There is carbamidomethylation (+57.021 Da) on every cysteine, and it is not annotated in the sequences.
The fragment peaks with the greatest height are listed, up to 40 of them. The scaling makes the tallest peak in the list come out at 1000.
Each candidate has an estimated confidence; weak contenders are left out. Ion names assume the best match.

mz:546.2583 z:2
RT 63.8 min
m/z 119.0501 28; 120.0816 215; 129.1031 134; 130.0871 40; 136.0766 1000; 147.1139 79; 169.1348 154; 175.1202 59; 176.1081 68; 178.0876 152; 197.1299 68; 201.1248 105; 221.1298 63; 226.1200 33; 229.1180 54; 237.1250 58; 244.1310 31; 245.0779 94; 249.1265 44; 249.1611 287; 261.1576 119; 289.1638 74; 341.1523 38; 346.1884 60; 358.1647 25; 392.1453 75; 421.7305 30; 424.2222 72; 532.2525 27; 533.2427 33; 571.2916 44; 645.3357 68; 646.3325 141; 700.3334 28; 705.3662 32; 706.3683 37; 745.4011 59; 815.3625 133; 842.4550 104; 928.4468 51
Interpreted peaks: 147.1139 -> y1 +K, 261.1576 -> y2 +N, 424.2222 -> y3 +Y, 571.2916 -> y4 +F, 700.3334 -> y5 +E, 815.3625 -> y6 +D, 928.4468 -> y7 +L, 129.1031 -> y1-H2O, 130.0871 -> y1-NH3, 244.1310 -> y2-NH3, 249.1611 -> a2, 201.1248 -> int. LD-CO, 229.1180 -> int. LD, 245.0779 -> int. DE, 358.1647 -> int. LDE, 392.1453 -> int. DEF, 120.0816 -> immonium F, 136.0766 -> immonium Y
Call: YLDEFYNK
Reliability: near certain
Molecular formula: C52H70N10O16 | Monoisotopic mass: 1090.4971 Da | Precursor error: +4.5 ppm | Backbone bonds with an ion: 7 of 7 | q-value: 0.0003 | Source protein: Ubiquitin-conjugating enzyme E2 C (101740454, A0A8R1WGW9) | Location: 165-172 | Protein's organism: Bombyx mori | Observed mass: 1090.502 Da | Order not fixed by the main ion series: none

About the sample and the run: In terms of species, the sample is from Bombyx mori. The peptides result from digestion with trypsin. Spectra were acquired by HCD fragmentation; the instrument was Orbitrap Exploris 480.